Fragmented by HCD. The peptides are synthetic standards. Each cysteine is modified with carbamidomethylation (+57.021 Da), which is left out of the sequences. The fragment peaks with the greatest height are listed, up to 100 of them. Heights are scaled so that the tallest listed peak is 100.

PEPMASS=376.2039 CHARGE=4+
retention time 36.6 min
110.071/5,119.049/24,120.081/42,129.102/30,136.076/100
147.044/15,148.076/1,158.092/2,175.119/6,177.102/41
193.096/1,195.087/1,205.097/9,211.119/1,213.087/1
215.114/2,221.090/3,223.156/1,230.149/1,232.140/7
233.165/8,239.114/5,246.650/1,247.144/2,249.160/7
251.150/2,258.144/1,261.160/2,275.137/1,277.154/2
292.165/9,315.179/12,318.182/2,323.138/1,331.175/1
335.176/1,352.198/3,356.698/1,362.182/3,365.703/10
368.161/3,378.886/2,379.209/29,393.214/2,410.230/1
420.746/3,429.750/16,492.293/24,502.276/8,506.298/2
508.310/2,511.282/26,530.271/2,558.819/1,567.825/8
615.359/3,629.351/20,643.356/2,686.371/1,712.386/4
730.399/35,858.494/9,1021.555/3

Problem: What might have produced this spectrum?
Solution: YGFIYKTHLFGR (99%)

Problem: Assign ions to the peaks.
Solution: Imm-H = 110.071, Imm-F = 120.081, Imm-Y = 136.076, y1-NH3 = 158.092, y1 = 175.119, int GF-CO = 177.102, a2 = 193.096, int GF = 205.097, int TH-CO = 211.119, y2-NH3 = 215.114, b2 = 221.090, int HL-CO = 223.156, int KT = 230.149, y2 = 232.140, int FI-CO = 233.165, int TH = 239.114, y4 2+ = 246.650, int IY-CO = 249.160, int HL = 251.150, int FI = 261.160, int IY = 277.154, int YK = 292.165, y5 2+ = 315.179, int GFI = 318.182, int THL = 352.198, y6-H2O 2+ = 356.698, y3-NH3 = 362.182, y6 2+ = 365.703, b3 = 368.161, y9 3+ = 378.886, y3 = 379.209, int YKT = 393.214, y7-H2O 2+ = 420.746, y7 2+ = 429.750, y4 = 492.293, y8-H2O 2+ = 502.276, int IYKT = 506.298, y8 2+ = 511.282, int YKTH = 530.271, y9-H2O 2+ = 558.819, y9 2+ = 567.825, y5 = 629.351, y6-H2O = 712.386, y6 = 730.399, y7 = 858.494, y8 = 1021.555

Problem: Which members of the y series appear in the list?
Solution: y1, y2, y3, y4, y5, y6, y7, y8 and y9.

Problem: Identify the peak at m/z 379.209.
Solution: m/z 379.209 is y3: the last 3 residues (FGR), charge 1+.

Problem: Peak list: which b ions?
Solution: b2 and b3.